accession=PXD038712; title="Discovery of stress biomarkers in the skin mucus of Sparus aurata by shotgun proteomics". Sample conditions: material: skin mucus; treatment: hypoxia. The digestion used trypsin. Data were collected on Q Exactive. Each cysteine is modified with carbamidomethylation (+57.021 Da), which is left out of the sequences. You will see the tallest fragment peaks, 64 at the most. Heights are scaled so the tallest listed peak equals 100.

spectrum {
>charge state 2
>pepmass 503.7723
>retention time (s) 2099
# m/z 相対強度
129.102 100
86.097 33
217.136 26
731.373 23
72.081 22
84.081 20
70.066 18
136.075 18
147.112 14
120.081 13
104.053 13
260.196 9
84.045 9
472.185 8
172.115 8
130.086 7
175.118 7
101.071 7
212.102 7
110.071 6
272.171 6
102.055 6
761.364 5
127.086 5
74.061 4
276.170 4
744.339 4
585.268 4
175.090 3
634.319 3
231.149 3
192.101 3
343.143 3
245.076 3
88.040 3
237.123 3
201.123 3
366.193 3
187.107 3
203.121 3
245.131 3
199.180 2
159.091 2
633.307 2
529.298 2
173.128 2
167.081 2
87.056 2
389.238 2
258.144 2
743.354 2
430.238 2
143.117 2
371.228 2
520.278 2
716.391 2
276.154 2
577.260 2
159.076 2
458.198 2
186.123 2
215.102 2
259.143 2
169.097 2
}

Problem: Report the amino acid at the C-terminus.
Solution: It is lysine (K).

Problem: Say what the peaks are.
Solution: y_1-H2O = 129.102, imm(L/I) = 86.097, y_6 = 731.373, imm(K-NH3) = 84.081, imm(P) = 70.066, y_1 = 147.112, imm(F) = 120.081, imm(M) = 104.053, y_2 = 260.196, imm(E-H2O) = 84.045, internal-PNME = 472.185, y_1-NH3 = 130.086, imm(E) = 102.055, b_2 = 276.170, internal-PNMEL = 585.268, y_5 = 634.319, internal-PNM = 343.143, y_6++ = 366.193, imm(N) = 87.056, y_3 = 389.238, y_7++ = 430.238, y_3-H2O = 371.228, y_4 = 520.278, b_2-NH3 = 259.143

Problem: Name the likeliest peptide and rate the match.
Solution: FKPNMELK (prob. 99%)

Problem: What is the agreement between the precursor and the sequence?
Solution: Calculated m/z 503.7731 implies an error of -1.7 ppm.

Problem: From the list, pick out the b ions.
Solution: b2.